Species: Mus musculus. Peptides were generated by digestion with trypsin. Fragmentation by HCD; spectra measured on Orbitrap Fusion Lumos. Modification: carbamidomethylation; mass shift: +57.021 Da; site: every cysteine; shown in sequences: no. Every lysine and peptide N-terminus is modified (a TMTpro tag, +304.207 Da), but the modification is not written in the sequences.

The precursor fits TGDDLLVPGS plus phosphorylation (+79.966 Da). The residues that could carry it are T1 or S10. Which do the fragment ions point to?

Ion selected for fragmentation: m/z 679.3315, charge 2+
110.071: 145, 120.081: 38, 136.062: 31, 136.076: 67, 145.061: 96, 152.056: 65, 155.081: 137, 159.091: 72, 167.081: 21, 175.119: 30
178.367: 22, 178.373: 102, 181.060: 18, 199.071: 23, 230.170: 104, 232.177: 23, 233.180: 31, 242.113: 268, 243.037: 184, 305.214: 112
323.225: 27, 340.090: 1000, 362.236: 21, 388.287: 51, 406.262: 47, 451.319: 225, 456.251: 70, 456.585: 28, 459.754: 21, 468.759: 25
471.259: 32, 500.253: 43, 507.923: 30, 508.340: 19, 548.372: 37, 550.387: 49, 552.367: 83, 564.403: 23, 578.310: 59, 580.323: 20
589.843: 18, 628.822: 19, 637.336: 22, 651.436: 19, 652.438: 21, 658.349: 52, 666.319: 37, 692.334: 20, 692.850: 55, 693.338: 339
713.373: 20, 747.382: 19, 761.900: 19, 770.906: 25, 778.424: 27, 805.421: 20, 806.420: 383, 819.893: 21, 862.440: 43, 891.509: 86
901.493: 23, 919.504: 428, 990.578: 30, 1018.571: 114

The ion evidence from y3 at 340.090, b5 at 806.420 and b6 at 919.504 matches a modified S10 and not a modification on T1. The modified site is S10, giving TGDDLLVPGS(+79.97).

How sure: confident
Ions assigned: y2-H3PO4 (145.061), internal PG (155.081), y3-H3PO4 (242.113), y2 (243.037), tag ion (305.214), y3 (340.090), b1 (406.262), b3 (578.310), b4 (693.338), a5 (778.424), b5 (806.420), a6 (891.509), b6-H2O (901.493), b6 (919.504), a7 (990.578), b7 (1018.571)